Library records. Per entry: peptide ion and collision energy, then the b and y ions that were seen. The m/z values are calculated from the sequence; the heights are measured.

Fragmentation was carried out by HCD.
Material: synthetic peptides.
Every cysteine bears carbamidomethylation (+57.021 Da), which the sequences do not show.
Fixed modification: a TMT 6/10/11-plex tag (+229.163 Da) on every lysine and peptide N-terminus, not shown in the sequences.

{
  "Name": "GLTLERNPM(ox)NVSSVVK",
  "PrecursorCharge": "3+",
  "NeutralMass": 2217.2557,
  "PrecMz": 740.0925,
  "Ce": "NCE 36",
  "mz": [1842.995, 1319.719, 1257.682, 1205.676, 1013.594, 966.543, 961.588, 922.001, 910.001, 899.551, 872.467, 859.477, 847.545, 822.932, 802.935, 779.416, 748.477, 743.450, 738.414, 735.900, 686.366, 661.445, 629.345, 614.407, 603.342, 574.413, 555.827, 507.301, 501.323, 475.344, 450.279, 400.276, 376.276, 287.192],
  "y": [76, 19, 19, 76, 132, 38, 264, 113, 94, 151, 94, 76, 283, 151, 19, 76, 1000, 434, 132, 94, 189, 509, 57, 245, 76, 302, 57, 509, 226, 623, 547, 226, 906, 189],
  "ion": ["b15", "y10", "b9", "y9", "b7", "y15^2", "y7", "b15^2", "y14^2", "b6", "b14^2", "y13^2", "y6", "b13^2", "y12^2", "b12^2", "y5", "b5", "y11^2", "b11^2", "b10^2", "y4", "b9^2", "b4", "y9^2", "y3", "b8^2", "b7^2", "b3", "y2", "b6^2", "b2", "y1", "b1"]
}

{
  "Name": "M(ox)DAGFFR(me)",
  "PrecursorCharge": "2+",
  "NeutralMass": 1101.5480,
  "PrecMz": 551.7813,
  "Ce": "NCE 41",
  "mz": [767.360, 726.357, 620.291, 611.330, 563.270, 540.293, 492.233, 483.271, 377.206, 336.203, 306.169, 189.135],
  "y": [60, 310, 110, 960, 30, 100, 50, 40, 30, 80, 20, 1000],
  "ion": ["b5", "y6", "b4", "y5", "b3", "y4", "b2", "y3", "b1", "y2", "y5^2", "y1"]
}

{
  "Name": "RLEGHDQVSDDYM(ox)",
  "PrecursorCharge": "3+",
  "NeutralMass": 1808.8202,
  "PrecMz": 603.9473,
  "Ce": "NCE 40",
  "mz": [937.505, 822.478, 741.363, 685.419, 683.849, 628.398, 626.336, 582.820, 533.286, 469.256, 411.743, 386.271, 343.213, 329.117, 314.703, 250.181, 166.053],
  "y": [90, 30, 230, 50, 160, 50, 30, 90, 610, 1000, 90, 40, 10, 80, 30, 10, 580],
  "ion": ["b6", "b5", "b11^2", "b4", "b10^2", "b3", "b9^2", "b8^2", "b7^2", "b6^2", "b5^2", "b1", "b4^2", "y2", "b3^2", "b2^2", "y1"]
}

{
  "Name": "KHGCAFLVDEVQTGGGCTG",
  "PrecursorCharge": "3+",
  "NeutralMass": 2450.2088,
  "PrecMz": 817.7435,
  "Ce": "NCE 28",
  "mz": [1138.072, 1058.057, 1029.546, 1001.035, 972.524, 922.000, 857.971, 808.437, 743.916, 737.288, 686.402, 636.868, 609.230, 587.428, 580.326, 508.182, 506.792, 451.161, 337.118, 177.087],
  "y": [30, 190, 150, 80, 140, 630, 890, 1000, 360, 60, 290, 180, 140, 40, 110, 90, 30, 30, 110, 80],
  "ion": ["b17^2", "b16^2", "b15^2", "b14^2", "b13^2", "b12^2", "b11^2", "b10^2", "b9^2", "y8", "b8^2", "b7^2", "y7", "b1", "b6^2", "y6", "b5^2", "y5", "y3", "y2"]
}

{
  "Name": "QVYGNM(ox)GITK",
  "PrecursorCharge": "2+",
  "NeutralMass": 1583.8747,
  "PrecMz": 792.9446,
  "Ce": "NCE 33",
  "mz": [1227.661, 1128.592, 965.529, 791.425, 677.382, 647.429, 620.361, 477.323, 457.297, 376.276, 358.229],
  "y": [167, 250, 167, 250, 167, 333, 417, 500, 917, 500, 1000],
  "ion": ["y9", "y8", "y7", "b5", "b4", "y4", "b3", "y2", "b2", "y1", "b1"]
}

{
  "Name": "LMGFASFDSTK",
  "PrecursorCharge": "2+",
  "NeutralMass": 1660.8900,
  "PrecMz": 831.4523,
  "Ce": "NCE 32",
  "mz": [1319.650, 1286.629, 1188.610, 1185.581, 1131.588, 1098.549, 984.520, 983.522, 913.483, 836.454, 826.451, 749.422, 679.382, 678.385, 564.355, 531.316, 477.323, 474.295, 376.276, 343.254],
  "y": [360, 60, 320, 60, 100, 550, 290, 70, 300, 160, 150, 280, 250, 330, 1000, 240, 130, 420, 290, 680],
  "ion": ["y10", "b10", "y9", "b9", "y8", "b8", "y7", "b7", "y6", "b6", "y5", "b5", "y4", "b4", "y3", "b3", "y2", "b2", "y1", "b1"]
}

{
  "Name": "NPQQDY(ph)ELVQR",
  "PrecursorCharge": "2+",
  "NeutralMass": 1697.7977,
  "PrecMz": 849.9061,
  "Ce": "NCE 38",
  "mz": [1524.693, 1396.635, 1355.599, 1297.566, 1184.482, 1055.440, 1002.429, 887.402, 812.410, 697.383, 678.303, 644.373, 569.324, 515.330, 441.266, 402.246, 344.213, 303.178, 175.119],
  "y": [30, 20, 150, 30, 80, 30, 50, 150, 170, 80, 20, 30, 110, 150, 40, 80, 1000, 180, 340],
  "ion": ["b10", "b9", "y10", "b8", "b7", "b6", "y7", "y6", "b5", "b4", "y10^2", "y5", "b3", "y4", "b2", "y3", "b1", "y2", "y1"]
}

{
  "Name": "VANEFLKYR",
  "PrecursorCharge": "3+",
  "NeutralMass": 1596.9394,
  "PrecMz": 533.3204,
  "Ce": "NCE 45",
  "mz": [1269.715, 955.593, 903.514, 808.524, 790.430, 712.421, 695.440, 643.361, 635.361, 514.319, 478.300, 400.276, 348.224, 338.182, 329.239, 175.119],
  "y": [80, 30, 40, 40, 150, 40, 30, 520, 110, 490, 70, 330, 40, 140, 420, 1000],
  "ion": ["y8", "y5", "b6", "y4", "b5", "b8^2", "y3", "b4", "y8^2", "b3", "y5^2", "b2", "y3^2", "y2", "b1", "y1"]
}